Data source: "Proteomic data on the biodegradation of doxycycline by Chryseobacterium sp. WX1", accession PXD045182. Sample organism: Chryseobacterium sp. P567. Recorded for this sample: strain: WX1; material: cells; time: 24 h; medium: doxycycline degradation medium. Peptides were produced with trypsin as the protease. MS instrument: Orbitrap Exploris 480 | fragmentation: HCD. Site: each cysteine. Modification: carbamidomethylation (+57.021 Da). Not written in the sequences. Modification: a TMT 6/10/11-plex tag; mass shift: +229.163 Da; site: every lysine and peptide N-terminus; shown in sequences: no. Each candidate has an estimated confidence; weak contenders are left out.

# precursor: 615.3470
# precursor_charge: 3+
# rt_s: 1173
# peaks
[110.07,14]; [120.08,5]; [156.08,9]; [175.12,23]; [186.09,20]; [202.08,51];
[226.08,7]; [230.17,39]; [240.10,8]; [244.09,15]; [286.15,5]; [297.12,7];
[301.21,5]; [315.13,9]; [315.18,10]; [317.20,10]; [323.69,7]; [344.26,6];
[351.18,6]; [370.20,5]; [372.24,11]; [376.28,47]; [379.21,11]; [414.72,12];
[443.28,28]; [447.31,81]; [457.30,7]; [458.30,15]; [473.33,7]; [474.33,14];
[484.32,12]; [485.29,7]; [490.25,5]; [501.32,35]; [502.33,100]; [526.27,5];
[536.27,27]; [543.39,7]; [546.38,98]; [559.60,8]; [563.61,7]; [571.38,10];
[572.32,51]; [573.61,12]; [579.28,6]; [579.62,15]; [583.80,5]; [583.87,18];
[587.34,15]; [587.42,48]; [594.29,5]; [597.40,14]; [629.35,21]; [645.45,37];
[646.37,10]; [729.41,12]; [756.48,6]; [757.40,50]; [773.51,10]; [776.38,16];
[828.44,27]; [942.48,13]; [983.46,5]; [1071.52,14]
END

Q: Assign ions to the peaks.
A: 546.38 = y3, 447.31 = y2, 572.32 = b4, 757.40 = b6, 376.28 = y1, 230.17 = tag ion, 645.45 = y4, 443.28 = b3, 828.44 = b7, 629.35 = b5, 186.09 = int. GQ, 244.09 = int. NE, 1071.52 = b9, 942.48 = b8, 729.41 = a6, 372.24 = b2, 773.51 = y5, 315.13 = int. EGQ, 226.08 = int. NE-H2O, 297.12 = int. EGQ-H2O, 756.48 = y5-NH3, 301.21 = b1

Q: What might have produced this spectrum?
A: AAAEGQANEQVVAK - 99%

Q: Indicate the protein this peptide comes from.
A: DNA-directed RNA polymerase subunit alpha (rpoA, A0A1Z3W7H6, Chryseobacterium indologenes), residues 90 to 103.

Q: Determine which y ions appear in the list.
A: y1, y2, y3, y4 and y5.

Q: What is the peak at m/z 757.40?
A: m/z 757.40 is labelled b6, which refers to the first 6 residues (AAAEGQ), charge 1+.

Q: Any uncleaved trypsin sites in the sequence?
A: Count: 0.